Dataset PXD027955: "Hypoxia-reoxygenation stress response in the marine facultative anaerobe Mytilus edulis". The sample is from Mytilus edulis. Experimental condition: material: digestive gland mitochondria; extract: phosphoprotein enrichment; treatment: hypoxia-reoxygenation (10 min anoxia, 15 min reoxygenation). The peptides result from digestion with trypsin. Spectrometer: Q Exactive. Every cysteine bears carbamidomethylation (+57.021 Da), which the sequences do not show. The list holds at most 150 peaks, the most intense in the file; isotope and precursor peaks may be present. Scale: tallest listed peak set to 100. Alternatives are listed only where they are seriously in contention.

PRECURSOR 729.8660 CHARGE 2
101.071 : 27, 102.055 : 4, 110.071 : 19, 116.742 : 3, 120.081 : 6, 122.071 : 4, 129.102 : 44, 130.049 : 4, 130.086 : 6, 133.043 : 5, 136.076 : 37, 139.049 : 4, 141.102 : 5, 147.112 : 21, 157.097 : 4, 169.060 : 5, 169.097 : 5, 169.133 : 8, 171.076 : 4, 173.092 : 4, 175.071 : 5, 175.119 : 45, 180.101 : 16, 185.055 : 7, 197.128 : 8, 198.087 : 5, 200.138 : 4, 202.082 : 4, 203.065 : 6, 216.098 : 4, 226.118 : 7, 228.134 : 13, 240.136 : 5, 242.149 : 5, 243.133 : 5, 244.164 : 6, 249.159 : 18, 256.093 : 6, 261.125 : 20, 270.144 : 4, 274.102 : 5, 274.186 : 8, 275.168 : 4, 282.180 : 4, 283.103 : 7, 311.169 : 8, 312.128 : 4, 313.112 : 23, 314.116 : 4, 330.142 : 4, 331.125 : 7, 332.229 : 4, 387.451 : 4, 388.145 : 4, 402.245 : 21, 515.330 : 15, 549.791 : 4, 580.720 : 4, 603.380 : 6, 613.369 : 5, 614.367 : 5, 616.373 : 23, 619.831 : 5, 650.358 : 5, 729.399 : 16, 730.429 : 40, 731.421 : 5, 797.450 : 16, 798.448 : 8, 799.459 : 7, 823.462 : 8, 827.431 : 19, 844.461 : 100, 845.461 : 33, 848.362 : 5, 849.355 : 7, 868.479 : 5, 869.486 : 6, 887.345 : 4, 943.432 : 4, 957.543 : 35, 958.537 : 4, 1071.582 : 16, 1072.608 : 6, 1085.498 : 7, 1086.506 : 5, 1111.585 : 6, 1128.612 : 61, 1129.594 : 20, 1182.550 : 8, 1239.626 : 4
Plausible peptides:
#1 DSQGNINNTIQVR, high, 99%
Elemental formula: C58H99N21O23
Precursor mass error: -3.3 ppm
Explained intensity: 49%
Source protein: 5'-AMP-activated protein kinase subunit beta-1 (MEDL_69227, A0A8S3VSW5)
Precursor neutral mass: 1457.717 Da
Residues the ladder does not order: D1-S2
Fragment annotation: immonium Q = 101.071; a2 = 175.071; y1 = 175.119; b2-18 = 185.055; internal SQ-18 = 198.087; internal NI-28 = 200.138; b2 = 203.065; internal SQ = 216.098; internal NI = 228.134; internal IQ = 242.149; y2 = 274.186; internal NNT-18 = 312.128; b3-18 = 313.112; b3-18 isotope = 314.116; internal NNT = 330.142; b3 = 331.125; b4 = 388.145; y3 = 402.245; y4 = 515.330; y5 = 616.373; y11-18(2+) = 619.831; y7-17 = 827.431; y7 = 844.461; y7 isotope = 845.461; y8 = 957.543; y8 isotope = 958.537; y9 = 1071.582; y10-17 = 1111.585; y10 = 1128.612; y11-17 = 1239.626